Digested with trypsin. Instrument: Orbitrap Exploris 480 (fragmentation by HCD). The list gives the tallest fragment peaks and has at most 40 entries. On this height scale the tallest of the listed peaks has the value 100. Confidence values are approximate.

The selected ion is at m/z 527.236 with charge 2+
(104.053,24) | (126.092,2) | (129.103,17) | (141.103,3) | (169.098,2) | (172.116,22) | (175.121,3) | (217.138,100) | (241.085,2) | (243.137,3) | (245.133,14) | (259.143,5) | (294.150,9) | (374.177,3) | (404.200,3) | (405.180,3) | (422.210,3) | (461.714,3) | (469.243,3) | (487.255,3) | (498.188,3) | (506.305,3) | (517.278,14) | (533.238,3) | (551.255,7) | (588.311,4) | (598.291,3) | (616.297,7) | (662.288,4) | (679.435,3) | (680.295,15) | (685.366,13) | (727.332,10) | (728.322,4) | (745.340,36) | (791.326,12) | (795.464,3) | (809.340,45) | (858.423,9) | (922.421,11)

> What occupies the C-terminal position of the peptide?
Lysine (K).

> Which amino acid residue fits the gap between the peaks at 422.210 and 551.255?
The residue matching the gap of 129.045 is glutamate (E), residue mass 129.043.

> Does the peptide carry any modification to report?
Yes, this peptide has oxidation on M7.

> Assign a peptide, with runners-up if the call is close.
MIEEEQM[+15.9949]K
How sure: 99%

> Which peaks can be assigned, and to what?
104.05 is immonium M, 129.10 is y1-H2O, 217.14 is a2, 243.14 is int IE, 245.13 is b2, 294.15 is y2, 374.18 is b3, 404.20 is y3-H2O, 405.18 is y3-NH3, 422.21 is y3, 461.71 is y7^2, 487.26 is y4-CH4SO, 533.24 is y4-H2O, 551.26 is y4, 616.30 is y5-CH4SO, 662.29 is y5-H2O, 680.30 is y5, 745.34 is y6-CH4SO, 791.33 is y6-H2O, 809.34 is y6, 858.42 is y7-CH4SO, 922.42 is y7

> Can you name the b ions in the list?
b2 and b3.

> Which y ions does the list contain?
y2, y3, y4, y5, y6 and y7.

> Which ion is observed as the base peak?
For m/z 217.138, the assignment is a2: the first 2 residues (MI), charge 1+, minus CO.